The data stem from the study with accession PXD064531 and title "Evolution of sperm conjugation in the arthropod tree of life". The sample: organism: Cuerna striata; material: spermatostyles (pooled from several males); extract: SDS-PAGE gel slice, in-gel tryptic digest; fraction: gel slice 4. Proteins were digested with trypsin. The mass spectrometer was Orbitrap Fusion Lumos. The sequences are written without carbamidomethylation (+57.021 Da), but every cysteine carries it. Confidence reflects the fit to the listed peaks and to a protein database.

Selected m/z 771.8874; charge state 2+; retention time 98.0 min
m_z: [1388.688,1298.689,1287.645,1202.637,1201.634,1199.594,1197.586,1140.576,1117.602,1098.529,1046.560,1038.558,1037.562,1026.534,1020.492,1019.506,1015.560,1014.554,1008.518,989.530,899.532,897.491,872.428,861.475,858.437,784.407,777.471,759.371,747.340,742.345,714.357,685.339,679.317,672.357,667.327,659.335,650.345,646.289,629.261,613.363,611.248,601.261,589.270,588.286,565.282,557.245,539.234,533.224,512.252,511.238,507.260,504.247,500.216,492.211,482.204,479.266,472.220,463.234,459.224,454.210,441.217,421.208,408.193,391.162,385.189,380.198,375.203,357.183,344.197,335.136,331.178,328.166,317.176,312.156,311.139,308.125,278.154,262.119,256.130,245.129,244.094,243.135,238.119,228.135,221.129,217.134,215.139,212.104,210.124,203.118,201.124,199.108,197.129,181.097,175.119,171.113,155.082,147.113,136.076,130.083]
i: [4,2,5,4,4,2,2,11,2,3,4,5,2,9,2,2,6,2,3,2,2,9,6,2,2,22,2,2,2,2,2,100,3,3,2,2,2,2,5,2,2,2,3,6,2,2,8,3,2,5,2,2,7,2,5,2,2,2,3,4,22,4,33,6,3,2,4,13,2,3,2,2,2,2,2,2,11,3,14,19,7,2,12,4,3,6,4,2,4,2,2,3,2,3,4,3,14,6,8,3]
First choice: GPTFNEIVPFYMK
Certainty: 99%
PTMs: none; Molecular formula: C74H107N15O19S; Theoretical neutral mass: 1541.7588 Da; Mass error: +0.9 ppm; Matched intensity: 70%; Backbone bonds with an ion: 11 of 12; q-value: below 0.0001; From protein: glutathione transferase (g.26285, A0A1B6FV10); Position in protein: 44-56; Measured neutral mass: 1541.760 Da
Ion assignments: imm(Y) at 136.076, y1 at 147.113, b2 at 155.082, internal-PT-CO at 171.113, internal-PT-H2O at 181.097, internal-VP at 197.129, internal-PT at 199.108, internal-EI-CO at 215.139, internal-PF-CO at 217.134, a3 at 228.135, b3-H2O at 238.119, internal-EI at 243.135, internal-NE at 244.094, internal-PF at 245.129, b3 at 256.130, internal-FN at 262.119, y2 at 278.154, internal-FY at 311.139, internal-VPF at 344.197, b4-H2O at 385.189, internal-FNE at 391.162, internal-PFY at 408.193, y3 at 441.217, internal-TFNE at 492.211, b5-NH3 at 500.216, internal-FNEI at 504.247, internal-VPFY at 507.260, internal-PFYM at 539.234, y4 at 588.286, b6-NH3 at 629.261, b6 at 646.289, y5 at 685.339, b7-NH3 at 742.345, b7 at 759.371, y6 at 784.407, b8 at 858.437, y7 at 897.491, y8-H2O at 1008.518, y8 at 1026.534, y9 at 1140.576, y10 at 1287.645, y11 at 1388.688